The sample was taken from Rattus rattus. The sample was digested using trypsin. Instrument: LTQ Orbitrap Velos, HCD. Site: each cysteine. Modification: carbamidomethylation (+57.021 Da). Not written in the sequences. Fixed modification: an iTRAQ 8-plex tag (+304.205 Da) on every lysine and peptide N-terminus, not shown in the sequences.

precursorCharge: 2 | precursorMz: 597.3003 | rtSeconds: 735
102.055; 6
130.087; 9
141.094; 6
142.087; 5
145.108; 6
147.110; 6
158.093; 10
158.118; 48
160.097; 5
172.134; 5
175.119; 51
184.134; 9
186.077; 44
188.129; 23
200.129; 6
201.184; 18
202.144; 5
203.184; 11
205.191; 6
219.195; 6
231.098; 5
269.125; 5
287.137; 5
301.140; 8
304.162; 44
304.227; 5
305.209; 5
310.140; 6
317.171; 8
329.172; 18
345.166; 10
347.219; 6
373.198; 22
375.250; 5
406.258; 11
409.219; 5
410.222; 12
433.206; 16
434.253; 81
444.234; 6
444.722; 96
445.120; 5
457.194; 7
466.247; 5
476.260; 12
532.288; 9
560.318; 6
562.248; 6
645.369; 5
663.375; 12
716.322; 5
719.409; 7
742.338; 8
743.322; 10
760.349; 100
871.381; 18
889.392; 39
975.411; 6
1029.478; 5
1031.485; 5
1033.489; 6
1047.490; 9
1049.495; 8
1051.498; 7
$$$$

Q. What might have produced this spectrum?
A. EPTEEER
Reliability: 0.99

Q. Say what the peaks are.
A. y1 (175.119), y2 (304.162), y3 (433.206), y4 (562.248), y6 (760.349), b1 (434.253), y1-NH3 (158.093), y2-NH3 (287.137), y6-H2O (742.338), y6-NH3 (743.322), a1 (406.258), PTEE internal (457.194), immonium E (102.055), cleaved tag (305.209)

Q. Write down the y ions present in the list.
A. y1, y2, y3, y4 and y6.

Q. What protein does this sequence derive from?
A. Eukaryotic translation initiation factor 4H (Eif4h, Q5XI72, Rattus norvegicus), residues 199 to 205.

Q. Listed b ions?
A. b1.

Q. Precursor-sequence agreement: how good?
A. Calculation gives m/z 597.3012, hence an error of -1.5 ppm.